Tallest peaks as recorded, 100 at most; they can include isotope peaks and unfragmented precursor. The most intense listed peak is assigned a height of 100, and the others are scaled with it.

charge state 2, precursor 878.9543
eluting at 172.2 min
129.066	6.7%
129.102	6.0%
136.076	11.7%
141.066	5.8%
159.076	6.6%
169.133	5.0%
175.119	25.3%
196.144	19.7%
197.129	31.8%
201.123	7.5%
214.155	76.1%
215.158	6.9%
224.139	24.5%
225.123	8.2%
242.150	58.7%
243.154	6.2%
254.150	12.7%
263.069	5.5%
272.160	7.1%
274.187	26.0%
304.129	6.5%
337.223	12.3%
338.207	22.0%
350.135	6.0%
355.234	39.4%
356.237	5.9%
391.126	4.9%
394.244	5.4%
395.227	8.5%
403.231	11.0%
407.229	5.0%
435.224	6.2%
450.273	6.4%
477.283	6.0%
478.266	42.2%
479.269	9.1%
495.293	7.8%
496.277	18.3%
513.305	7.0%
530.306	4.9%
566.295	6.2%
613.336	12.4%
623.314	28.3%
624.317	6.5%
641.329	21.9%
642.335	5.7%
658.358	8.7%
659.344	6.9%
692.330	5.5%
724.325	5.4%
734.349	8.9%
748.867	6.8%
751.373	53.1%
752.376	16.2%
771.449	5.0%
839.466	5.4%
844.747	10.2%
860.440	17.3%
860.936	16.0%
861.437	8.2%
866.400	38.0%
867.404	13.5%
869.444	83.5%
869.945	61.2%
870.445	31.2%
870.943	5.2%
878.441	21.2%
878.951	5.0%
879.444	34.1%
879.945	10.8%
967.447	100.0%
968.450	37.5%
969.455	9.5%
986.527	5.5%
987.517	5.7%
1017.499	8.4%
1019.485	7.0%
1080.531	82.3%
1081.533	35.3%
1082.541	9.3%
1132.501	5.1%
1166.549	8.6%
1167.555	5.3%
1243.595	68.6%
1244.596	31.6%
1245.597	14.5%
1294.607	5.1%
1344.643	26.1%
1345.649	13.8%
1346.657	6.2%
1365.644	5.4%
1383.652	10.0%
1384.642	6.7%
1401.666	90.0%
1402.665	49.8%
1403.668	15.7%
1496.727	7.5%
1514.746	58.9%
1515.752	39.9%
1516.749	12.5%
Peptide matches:
1. QLLSTYLGEQGYEVR with an M+1 precursor, probability 99%
Calculated mass: 1754.8839 Da | Explained intensity: 49% | Backbone bonds with an ion: 8 of 14 | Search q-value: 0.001 | Precursor neutral mass: 1755.894 Da (M+1 peak) | Stretches of unproven order: Q1-L2, S4-E9
Annotated peaks:
imm(Y): 136.076
y1: 175.119
LS internal: 201.123
a2: 214.155
a2 M+1: 215.158
b2-H2O: 224.139
b2-NH3: 225.123
b2: 242.150
b2 M+1: 243.154
y2: 274.187
b3-H2O: 337.223
b3-NH3: 338.207
GYE internal: 350.135
b3: 355.234
b3 M+1: 356.237
y3: 403.231
TYLG internal: 435.224
y4: 566.295
y5: 623.314
y5 M+1: 624.317
y12-H2O++: 692.330
y6-NH3: 734.349
y13-H2O++: 748.867
y6: 751.373
y6 M+1: 752.376
p-H2O++: 869.444
p-H2O++ M+1: 869.945
p-H2O++ M+2: 870.445
p-H2O++ M+3: 870.943
b9-H2O: 987.517
y12-H2O: 1383.652
y12: 1401.666
y12 M+1: 1402.665
y12 M+2: 1403.668
y13-H2O: 1496.727
y13: 1514.746
y13 M+1: 1515.752
y13 M+2: 1516.749

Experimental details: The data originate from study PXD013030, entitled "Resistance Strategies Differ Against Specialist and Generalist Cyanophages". Sample details: organism: Synechococcus; treatment: cyanophage infection. Proteins were cut into peptides with trypsin. Peptides were fragmented with HCD and the spectra were recorded on Q Exactive.